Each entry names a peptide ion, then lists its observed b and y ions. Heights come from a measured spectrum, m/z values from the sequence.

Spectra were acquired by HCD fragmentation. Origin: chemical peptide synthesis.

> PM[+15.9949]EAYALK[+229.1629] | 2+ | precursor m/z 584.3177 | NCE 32
[560.3969, 100] [y3]
[723.4603, 81] [y4]
[245.0954, 73] [b2]
[376.2757, 68] [y1]
[489.3598, 66] [y2]
[923.5400, 53] [y6]
[374.1380, 48] [b3]
[445.1751, 43] [b4]
[794.4974, 38] [y5]
[608.2385, 11] [b5]
[679.2756, 6] [b6]
[535.7913, 4] [y7^2+]
[792.3597, 2] [b7]
[1070.5753, 2] [y7]

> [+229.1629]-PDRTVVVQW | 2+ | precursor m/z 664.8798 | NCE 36
[449.2714, 100] [b6^2+]
[562.8349, 98] [b8^2+]
[897.5355, 93] [b6]
[498.8056, 79] [b7^2+]
[996.6039, 71] [b7]
[399.7372, 61] [b5^2+]
[887.5098, 46] [y7]
[798.4671, 40] [b5]
[442.2499, 34] [b2]
[205.0972, 28] [y1]
[1124.6625, 25] [b8]
[350.2030, 22] [b4^2+]
[333.1557, 14] [y2]
[699.3987, 9] [b4]
[598.3510, 7] [b3]

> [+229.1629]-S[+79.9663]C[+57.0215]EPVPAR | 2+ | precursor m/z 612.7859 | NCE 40
[175.1190, 100] [y1]
[539.3300, 74] [y5]
[343.2088, 26] [y3]
[686.2418, 23] [b3]
[397.1686, 11] [b1]
[828.4033, 11] [y7]
[882.3630, 11] [b5]
[668.3726, 8] [y6]

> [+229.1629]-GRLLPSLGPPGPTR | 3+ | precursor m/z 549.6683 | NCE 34
[512.3292, 100] [b8^2+]
[637.8928, 97] [b11^2+]
[527.2936, 79] [y5]
[681.3679, 59] [y7]
[312.6768, 55] [y6^2+]
[175.1190, 49] [y1]
[624.3464, 44] [y6]
[427.2765, 31] [b6^2+]
[560.8557, 29] [b9^2+]
[335.2341, 27] [b4^2+]
[483.8185, 26] [b7^2+]
[736.9430, 26] [b13^2+]
[978.5367, 23] [y10]
[794.4519, 17] [y8]
[222.1500, 16] [b2^2+]
[489.7720, 15] [y10^2+]
[278.6920, 12] [b3^2+]
[430.2408, 11] [y4]
[881.4839, 11] [y9]
[1023.6512, 11] [b8]
[264.1505, 10] [y5^2+]
[609.3820, 10] [b10^2+]
[669.4609, 10] [b4]
[383.7605, 9] [b5^2+]
[853.5457, 7] [b6]
[341.1876, 6] [y7^2+]
[373.2194, 4] [y3]
[443.2928, 3] [b2]
[966.6298, 3] [b7]
[1091.6207, 3] [y11]

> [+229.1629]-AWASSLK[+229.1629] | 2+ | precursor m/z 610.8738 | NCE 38
[301.2073, 100] [b1]
[376.2757, 58] [y1]
[734.4610, 44] [y5]
[663.4238, 42] [y4]
[487.2866, 41] [b2]
[558.3237, 36] [b3]
[920.5403, 36] [y6]
[576.3918, 21] [y3]
[645.3558, 21] [b4]
[732.3878, 20] [b5]
[489.3598, 15] [y2]
[845.4719, 11] [b6]

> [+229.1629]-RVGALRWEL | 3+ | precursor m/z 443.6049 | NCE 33
[132.1019, 100] [y1]
[441.7954, 68] [b6^2+]
[193.6393, 58] [b1^2+]
[603.3250, 45] [y4]
[716.4090, 42] [y5]
[844.4676, 35] [y7]
[363.7448, 23] [b5^2+]
[943.5359, 19] [y8]
[307.2028, 16] [b4^2+]
[787.4461, 16] [y6]
[271.6842, 13] [b3^2+]
[394.2267, 6] [y6^2+]
[534.8350, 6] [b7^2+]
[599.3563, 6] [b8^2+]
[726.4824, 6] [b5]
[243.1735, 3] [b2^2+]
[261.1445, 3] [y2]
[386.2713, 3] [b1]

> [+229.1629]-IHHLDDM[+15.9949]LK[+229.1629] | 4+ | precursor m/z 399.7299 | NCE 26
[480.7587, 100] [b6^2+]
[376.2757, 73] [y1]
[554.2764, 38] [b7^2+]
[489.3598, 16] [y2]
[480.3132, 14] [b2]
[309.1897, 9] [b3^2+]
[320.8415, 9] [b6^3+]
[423.2452, 9] [b5^2+]
[365.7317, 6] [b4^2+]
[343.2543, 4] [b1]
[369.8533, 4] [b7^3+]
[617.3721, 3] [b3]
[240.6602, 1] [b2^2+]
[245.1835, 1] [y2^2+]
[282.4992, 1] [b5^3+]

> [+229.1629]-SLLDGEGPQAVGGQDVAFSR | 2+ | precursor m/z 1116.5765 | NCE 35
[658.3973, 100] [b4]
[1574.7557, 82] [y16]
[579.3250, 64] [y5]
[1388.6917, 46] [y14]
[844.4614, 38] [b6]
[430.2863, 37] [b2]
[936.4534, 37] [y9]
[317.2022, 32] [b1]
[543.3704, 25] [b3]
[901.4828, 25] [b7]
[1197.6312, 19] [b10]
[1689.7827, 19] [y17]
[1331.6703, 18] [y13]
[1126.5941, 17] [b9]
[1106.5588, 16] [y11]
[1296.6997, 16] [b11]
[1035.5217, 15] [y10]
[480.2565, 13] [y4]
[175.1190, 12] [y1]
[715.4188, 11] [b5]
[1653.8281, 11] [b15]
[1802.8668, 11] [y18]
[879.4319, 8] [y8]
[409.2194, 7] [y3]
[694.3519, 7] [y6]
[262.1510, 6] [y2]
[1517.7343, 6] [y15]
[1915.9508, 6] [y19]
[1353.7212, 5] [b12]
[822.4105, 3] [y7]
[1234.6174, 3] [y12]
[1410.7427, 3] [b13]
[1538.8011, 3] [b14]
[1752.8966, 3] [b16]
[998.5356, 2] [b8]
[1823.9337, 2] [b17]

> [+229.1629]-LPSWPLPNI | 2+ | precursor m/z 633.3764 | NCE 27
[343.1976, 100] [y3]
[923.5552, 92] [b6]
[713.4184, 29] [b4]
[553.3344, 11] [y5]
[343.2543, 8] [b1]
[246.1448, 6] [y2]
[527.3391, 3] [b3]
[810.4711, 2] [b5]